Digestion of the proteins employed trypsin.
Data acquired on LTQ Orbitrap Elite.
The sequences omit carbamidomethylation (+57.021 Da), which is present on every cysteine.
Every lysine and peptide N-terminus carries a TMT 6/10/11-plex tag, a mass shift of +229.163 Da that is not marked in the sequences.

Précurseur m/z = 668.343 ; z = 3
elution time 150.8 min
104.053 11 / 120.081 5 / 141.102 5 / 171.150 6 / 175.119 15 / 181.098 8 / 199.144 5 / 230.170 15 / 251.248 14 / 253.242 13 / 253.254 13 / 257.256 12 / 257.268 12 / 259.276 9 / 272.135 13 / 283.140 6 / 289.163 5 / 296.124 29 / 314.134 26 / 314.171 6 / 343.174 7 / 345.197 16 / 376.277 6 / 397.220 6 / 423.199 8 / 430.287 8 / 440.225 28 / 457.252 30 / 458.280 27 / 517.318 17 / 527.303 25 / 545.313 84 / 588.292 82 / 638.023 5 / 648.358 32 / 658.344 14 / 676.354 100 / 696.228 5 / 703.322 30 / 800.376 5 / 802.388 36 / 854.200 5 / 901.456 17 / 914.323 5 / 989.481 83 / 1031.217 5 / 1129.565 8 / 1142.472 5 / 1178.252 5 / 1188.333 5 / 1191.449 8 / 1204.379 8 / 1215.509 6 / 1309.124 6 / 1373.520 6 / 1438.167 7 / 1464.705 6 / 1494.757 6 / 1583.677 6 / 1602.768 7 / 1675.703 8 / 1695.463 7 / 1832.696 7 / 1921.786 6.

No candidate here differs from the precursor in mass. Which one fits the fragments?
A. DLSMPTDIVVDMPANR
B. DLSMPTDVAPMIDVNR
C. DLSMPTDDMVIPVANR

Best fit: A

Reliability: 99%
Identified fragments: 104.053: immonium M | 171.150: VV-28 internal | 175.119: y1 | 199.144: VV internal | 230.170: intact tag | 272.135: y2-17 | 283.140: PAN internal | 289.163: y2 | 296.124: PTD-18 internal | 314.134: PTD internal | 314.171: VVD internal | 343.174: y3-17 | 345.197: b1 | 430.287: a2 | 440.225: y4-17 | 457.252: y4 | 458.280: b2 | 517.318: a3 | 527.303: b3-18 | 545.313: b3 | 588.292: y5 | 648.358: a4 | 658.344: b4-18 | 676.354: b4 | 703.322: y6 | 802.388: y7 | 901.456: y8 | 989.481: b7 | 1129.565: y10